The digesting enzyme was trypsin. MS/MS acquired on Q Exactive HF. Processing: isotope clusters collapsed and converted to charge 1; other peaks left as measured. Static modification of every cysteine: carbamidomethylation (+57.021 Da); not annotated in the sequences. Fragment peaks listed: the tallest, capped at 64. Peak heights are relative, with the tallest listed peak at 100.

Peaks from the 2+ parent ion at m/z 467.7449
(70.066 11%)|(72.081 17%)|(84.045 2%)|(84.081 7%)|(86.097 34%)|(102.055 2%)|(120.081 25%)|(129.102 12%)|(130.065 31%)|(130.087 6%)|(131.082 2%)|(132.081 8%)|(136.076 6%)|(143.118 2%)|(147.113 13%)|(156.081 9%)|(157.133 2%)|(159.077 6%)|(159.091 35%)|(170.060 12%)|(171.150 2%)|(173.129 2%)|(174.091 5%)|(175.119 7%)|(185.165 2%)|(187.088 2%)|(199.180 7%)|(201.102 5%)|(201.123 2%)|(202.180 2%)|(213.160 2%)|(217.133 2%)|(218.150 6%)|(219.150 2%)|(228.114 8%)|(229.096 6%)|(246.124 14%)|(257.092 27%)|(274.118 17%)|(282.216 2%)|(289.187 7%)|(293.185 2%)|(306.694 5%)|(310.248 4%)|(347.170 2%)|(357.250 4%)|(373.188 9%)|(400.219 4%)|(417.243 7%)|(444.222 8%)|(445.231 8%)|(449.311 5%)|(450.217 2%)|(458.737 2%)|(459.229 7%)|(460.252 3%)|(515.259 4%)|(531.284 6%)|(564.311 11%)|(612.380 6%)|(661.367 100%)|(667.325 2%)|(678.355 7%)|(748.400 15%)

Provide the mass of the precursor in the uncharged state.
(m/z − 1.00728) × 2 = 933.475 Da.

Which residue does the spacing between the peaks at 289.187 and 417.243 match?
A residue mass of 128.059, that of glutamine (Q), matches the observed gap of 128.056.

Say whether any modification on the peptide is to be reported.
None.

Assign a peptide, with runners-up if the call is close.
WSPFQAAK, very strong

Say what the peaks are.
y1	147.113
y2	218.150
y3	289.187
y4	417.243
y5	564.311
y6	661.367
y7	748.400
b2	274.118
y1-H2O	129.102
y1-NH3	130.087
y2-NH3	201.123
y4-NH3	400.219
a2	246.124
prec-H2O++	458.737
prec-NH3++	459.229
int(FQA)	347.170
int(PFQ)	373.188
int(PFQA)	444.222
int(PFQAA)	515.259
imm P	70.066
imm Q-NH3	84.045
imm K-NH3	84.081
imm F	120.081
imm W	159.091

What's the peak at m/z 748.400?
The peak at m/z 748.400 is y7: the last 7 residues (SPFQAAK), charge 1+.